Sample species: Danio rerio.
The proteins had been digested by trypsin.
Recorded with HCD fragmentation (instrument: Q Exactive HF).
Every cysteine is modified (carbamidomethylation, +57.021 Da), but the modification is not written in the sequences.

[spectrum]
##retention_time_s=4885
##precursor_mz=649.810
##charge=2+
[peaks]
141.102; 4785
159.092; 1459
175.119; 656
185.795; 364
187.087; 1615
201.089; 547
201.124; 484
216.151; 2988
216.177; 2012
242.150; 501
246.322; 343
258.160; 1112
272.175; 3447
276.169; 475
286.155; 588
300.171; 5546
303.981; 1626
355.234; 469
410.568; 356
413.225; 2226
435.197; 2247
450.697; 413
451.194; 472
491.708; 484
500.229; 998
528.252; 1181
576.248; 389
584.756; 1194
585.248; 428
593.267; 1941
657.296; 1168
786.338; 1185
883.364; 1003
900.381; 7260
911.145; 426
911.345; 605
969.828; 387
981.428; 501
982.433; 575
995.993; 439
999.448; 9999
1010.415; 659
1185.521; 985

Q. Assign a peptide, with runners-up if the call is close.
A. IWVNEEDHTR
Confidence: near certain, 99%
Runners-up: none in contention

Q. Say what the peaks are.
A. 159.092: imm W; 175.119: y1; 258.160: internal-WV-CO; 272.175: a2; 276.169: y2; 286.155: internal-WV; 300.171: b2; 413.225: y3; 450.697: y7^2+; 451.194: y7^2+ iso1; 500.229: y8^2+; 528.252: y4; 584.756: y9-NH3^2+; 593.267: y9^2+; 657.296: y5; 786.338: y6; 900.381: y7; 999.448: y8; 1185.521: y9

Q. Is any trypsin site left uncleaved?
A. No missed sites.

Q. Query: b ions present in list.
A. b2.

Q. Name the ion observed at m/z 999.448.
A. Ion: y8. m/z: 999.448. Corresponds to the last 8 residues (VNEEDHTR), charge 1+.